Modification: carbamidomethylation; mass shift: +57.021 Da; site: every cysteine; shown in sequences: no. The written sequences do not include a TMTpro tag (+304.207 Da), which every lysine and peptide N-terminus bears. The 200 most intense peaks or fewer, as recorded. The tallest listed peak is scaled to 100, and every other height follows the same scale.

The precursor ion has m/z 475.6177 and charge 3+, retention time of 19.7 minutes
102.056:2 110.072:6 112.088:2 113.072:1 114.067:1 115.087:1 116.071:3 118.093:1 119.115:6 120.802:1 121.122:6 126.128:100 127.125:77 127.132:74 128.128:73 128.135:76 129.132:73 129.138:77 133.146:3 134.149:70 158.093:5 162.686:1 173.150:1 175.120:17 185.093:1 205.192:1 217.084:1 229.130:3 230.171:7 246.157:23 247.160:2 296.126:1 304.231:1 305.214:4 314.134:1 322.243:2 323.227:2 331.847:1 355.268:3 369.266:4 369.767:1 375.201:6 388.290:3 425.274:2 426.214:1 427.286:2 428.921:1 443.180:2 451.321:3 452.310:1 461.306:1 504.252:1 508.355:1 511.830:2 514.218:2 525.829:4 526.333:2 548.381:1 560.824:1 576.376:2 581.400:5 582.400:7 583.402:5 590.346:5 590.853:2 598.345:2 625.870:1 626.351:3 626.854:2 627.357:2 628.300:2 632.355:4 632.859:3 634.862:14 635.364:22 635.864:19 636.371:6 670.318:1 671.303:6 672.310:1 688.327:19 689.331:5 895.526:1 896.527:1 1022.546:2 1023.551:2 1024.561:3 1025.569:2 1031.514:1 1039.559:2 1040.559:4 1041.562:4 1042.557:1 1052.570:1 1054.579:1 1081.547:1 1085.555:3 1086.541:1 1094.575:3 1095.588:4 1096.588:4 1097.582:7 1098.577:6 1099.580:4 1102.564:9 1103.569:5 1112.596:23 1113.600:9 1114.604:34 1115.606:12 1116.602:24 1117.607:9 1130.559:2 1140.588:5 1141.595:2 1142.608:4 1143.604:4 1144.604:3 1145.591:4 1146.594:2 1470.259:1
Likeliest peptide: KPSEEAR
Posterior probability: 0.98
Formula: C49[13C]14H107N13[15N]4O19
Monoisotopic mass: 1423.8280 Da
Explained intensity: 67%
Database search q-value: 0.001
Protein's organism: Mus musculus
Precursor neutral mass: 1423.831 Da
Identified fragments: {"175.120": "y1", "246.157": "y2", "375.201": "y3", "688.327": "y6", "369.266": "b1++", "461.306": "b3++", "525.829": "b4++", "590.346": "b5++", "625.870": "b6++", "158.093": "y1-NH3", "229.130": "y2-NH3", "670.318": "y6-H2O", "671.303": "y6-NH3", "296.126": "internal PSE-H2O", "314.134": "internal PSE", "443.180": "internal PSEE", "514.218": "internal PSEEA", "102.056": "Imm-E", "112.088": "Imm-R-NH3", "305.214": "cleaved tag", "126.128": "reporter", "127.125": "reporter", "127.132": "reporter", "128.128": "reporter", "128.135": "reporter", "129.132": "reporter", "129.138": "reporter", "133.146": "reporter", "134.149": "reporter", "247.160": "y2 M+1", "369.767": "b1++ M+1", "526.333": "b4++ M+1", "590.853": "b5++ M+1", "672.310": "y6-NH3 M+1", "689.331": "y6 M+1"}

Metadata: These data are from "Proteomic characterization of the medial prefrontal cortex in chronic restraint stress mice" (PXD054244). Sample source (organism): Mus musculus. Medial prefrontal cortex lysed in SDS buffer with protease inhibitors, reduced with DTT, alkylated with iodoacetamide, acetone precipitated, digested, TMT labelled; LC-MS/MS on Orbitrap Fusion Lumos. Recorded for this sample: material: medial prefrontal cortex. Digested with trypsin. The instrument used was Orbitrap Fusion Lumos.